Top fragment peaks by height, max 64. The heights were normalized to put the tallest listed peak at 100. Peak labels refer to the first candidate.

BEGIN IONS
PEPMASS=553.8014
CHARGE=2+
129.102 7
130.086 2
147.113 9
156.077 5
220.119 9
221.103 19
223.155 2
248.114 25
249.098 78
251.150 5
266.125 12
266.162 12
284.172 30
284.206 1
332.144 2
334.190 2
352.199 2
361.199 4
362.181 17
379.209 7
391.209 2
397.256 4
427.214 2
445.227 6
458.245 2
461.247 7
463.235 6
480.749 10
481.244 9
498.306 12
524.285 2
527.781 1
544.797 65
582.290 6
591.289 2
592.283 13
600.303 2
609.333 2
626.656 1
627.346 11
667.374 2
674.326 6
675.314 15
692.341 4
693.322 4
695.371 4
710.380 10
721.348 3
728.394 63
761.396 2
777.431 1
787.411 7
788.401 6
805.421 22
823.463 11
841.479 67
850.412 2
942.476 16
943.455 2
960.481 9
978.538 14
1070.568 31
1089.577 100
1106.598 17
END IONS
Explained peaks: b2-17 = 249.098 | y7 = 841.479 | precursor-18^2 = 544.797 | y6 = 728.394 | y2 = 284.172 | b2-18 = 248.114 | b7-18 = 805.421 | b3-17 = 362.181 | precursor = 1106.598 | b8-18 = 942.476 | y8 = 978.538 | b2 = 266.125 | y4 = 498.306 | y2-18 = 266.162 | y7-18 = 823.463 | y5 = 627.346 | y6-18 = 710.380 | b8^2 = 480.749 | y1 = 147.113 | internal HITE = 481.244 | y1-18 = 129.102 | b3 = 379.209 | internal ITET = 445.227 | b4-17 = 463.235 | internal HI = 251.150 | b3-18 = 361.199 | y3 = 397.256 | b6-18 = 692.341 | b6-17 = 693.322 | internal HIT-18 = 334.190 | internal HI-28 = 223.155 | b5-18 = 591.289 | y1-17 = 130.086 | b8-17 = 943.455 | internal HIT = 352.199 | internal TET = 332.144 | y5-18 = 609.333
Rank 1: QHITETLHK
Match confidence: 0.99
PTMs: none
Theoretical neutral mass: 1105.5880 Da
Mass error: +0.2 ppm
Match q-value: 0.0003
Source protein: Uncharacterized protein LOC113494730 (LOC113494730, A0A7E5VL01)
Residues: 34-42
Organism: Trichoplusia ni
Observed mass: 1105.588 Da
Order not shown by the fragments: none

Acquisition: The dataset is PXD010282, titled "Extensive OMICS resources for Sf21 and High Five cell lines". Organisms in this study: Spodoptera frugiperda and Trichoplusia ni. Sample conditions: strain: High Five; material: cells; extract: tryptic peptides, high pH reversed-phase prefractionated; method: MaxQuant Andromeda peak list, HCD FTMS. Proteolytic enzyme: trypsin. Note that fragments of known charge are reported as if singly charged.